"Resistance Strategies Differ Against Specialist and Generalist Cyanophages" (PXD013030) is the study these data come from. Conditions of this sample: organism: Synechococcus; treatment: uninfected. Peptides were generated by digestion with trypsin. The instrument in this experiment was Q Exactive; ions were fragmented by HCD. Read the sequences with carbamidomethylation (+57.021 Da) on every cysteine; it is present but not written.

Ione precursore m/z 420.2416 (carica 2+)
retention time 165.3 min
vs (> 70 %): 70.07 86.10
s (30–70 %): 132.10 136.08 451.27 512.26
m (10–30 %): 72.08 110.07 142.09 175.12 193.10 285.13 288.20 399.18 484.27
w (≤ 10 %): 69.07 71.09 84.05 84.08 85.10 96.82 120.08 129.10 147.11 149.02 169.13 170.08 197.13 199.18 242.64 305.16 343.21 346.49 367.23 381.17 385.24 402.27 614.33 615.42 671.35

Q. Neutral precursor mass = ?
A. A neutral mass of 838.469 Da follows from (m/z − 1.00728) × 2.

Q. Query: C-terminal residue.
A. Leucine or isoleucine, i.e. L/I.

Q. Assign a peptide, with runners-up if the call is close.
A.
#1 HFNIPVI (good, 95%)

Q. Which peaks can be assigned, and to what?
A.
ion	m/z
P immonium	70.07
V immonium	72.08
L/I immonium	86.10
H immonium	110.07
F immonium	120.08
y(1)	132.10
int. PV-CO	169.13
int. PV	197.13
b(2)	285.13
b(5)(2+)	305.16
b(3)-H2O	381.17
b(3)	399.18
a(4)	484.27
b(4)	512.26

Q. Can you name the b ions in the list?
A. b2, b3, b4 and b5.

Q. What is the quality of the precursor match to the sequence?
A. The computed m/z is 420.2423; the error is therefore -1.8 ppm.

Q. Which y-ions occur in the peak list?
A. y1.

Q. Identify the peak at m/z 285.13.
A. The ion observed at m/z 285.13 is b(2). It represents the first 2 residues (HF), charge 1+.